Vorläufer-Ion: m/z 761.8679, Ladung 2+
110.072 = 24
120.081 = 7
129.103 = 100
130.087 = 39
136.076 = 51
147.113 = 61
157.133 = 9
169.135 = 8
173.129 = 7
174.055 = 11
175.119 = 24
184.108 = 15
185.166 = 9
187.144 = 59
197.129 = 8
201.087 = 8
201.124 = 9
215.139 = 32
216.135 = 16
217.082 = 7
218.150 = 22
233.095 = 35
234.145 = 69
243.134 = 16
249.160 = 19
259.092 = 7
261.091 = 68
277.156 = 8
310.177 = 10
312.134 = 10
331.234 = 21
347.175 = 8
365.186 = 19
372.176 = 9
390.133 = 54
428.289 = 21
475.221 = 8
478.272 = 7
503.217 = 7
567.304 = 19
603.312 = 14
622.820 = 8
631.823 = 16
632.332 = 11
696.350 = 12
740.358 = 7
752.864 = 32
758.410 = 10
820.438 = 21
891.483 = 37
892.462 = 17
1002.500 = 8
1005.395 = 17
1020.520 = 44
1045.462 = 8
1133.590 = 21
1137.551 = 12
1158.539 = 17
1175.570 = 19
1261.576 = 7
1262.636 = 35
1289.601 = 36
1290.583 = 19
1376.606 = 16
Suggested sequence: MEELEAGRELMSK [99%]
Modified residues: none; Calculated mass: 1521.7167 Da; Error: +3.0 ppm; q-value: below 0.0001; From protein: Galactokinase (Galk1, Q9R0N0); Taxon: Mus musculus; Residues whose order the peaks leave open: G7-E9
Peak labels: 129.103 (y1-H2O), 130.087 (y1-NH3), 147.113 (y1), 201.087 (EA internal), 215.139 (EL-CO internal), 216.135 (y2-H2O), 233.095 (a2), 234.145 (y2), 243.134 (EL internal), 259.092 (EE internal), 261.091 (b2), 347.175 (y3-H2O), 365.186 (y3), 372.176 (EEL internal), 390.133 (b3), 475.221 (a4), 478.272 (y4), 503.217 (b4), 567.304 (y10++), 622.820 (y11-H2O++), 631.823 (y11++), 696.350 (y12++), 752.864 (precursor-H2O++), 820.438 (y7), 891.483 (y8), 1002.500 (y9-H2O), 1020.520 (y9), 1045.462 (b9), 1133.590 (y10), 1158.539 (b10), 1262.636 (y11), 1289.601 (b11), 1376.606 (b12)

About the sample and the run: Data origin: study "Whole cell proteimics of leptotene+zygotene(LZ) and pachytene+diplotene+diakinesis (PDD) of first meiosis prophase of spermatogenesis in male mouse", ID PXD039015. organism=Mus musculus. The protease here was trypsin. Instrument: Q Exactive Plus (fragmentation by HCD).